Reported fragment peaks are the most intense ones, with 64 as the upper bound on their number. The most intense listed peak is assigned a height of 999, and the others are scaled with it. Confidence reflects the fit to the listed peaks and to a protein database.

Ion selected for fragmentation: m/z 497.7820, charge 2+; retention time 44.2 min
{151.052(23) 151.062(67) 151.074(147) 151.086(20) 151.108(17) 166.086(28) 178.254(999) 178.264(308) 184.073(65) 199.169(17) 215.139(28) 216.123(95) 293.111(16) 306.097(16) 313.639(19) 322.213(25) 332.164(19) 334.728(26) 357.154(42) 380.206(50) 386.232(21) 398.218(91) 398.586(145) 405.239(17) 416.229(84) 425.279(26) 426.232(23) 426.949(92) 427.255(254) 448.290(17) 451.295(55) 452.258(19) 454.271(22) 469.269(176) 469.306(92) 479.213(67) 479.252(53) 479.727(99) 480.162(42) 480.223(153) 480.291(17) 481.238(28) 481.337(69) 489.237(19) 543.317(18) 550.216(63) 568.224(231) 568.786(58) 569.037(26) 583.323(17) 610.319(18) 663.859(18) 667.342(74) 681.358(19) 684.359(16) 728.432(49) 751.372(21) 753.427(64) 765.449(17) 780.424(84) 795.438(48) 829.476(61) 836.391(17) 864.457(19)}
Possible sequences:
- LTIGSAGKTF - about even
- ITIGSAGKTF - about even
Leucine and isoleucine cannot be told apart here.
Precursor neutral mass: 993.549 Da
Peak identities under the best match:
m/z 166.086: y1
m/z 610.319: y6
m/z 667.342: y7
m/z 780.424: y8
m/z 215.139: b2
m/z 543.317: b6
m/z 728.432: b8
m/z 829.476: b9
m/z 864.457: y9-NH3
m/z 454.271: b5-H2O

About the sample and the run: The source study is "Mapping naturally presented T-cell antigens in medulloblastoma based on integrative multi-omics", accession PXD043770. Source species: Homo sapiens. Measurement was carried out with no protease digestion. MS/MS on Orbitrap Fusion Lumos, fragmentation by CID.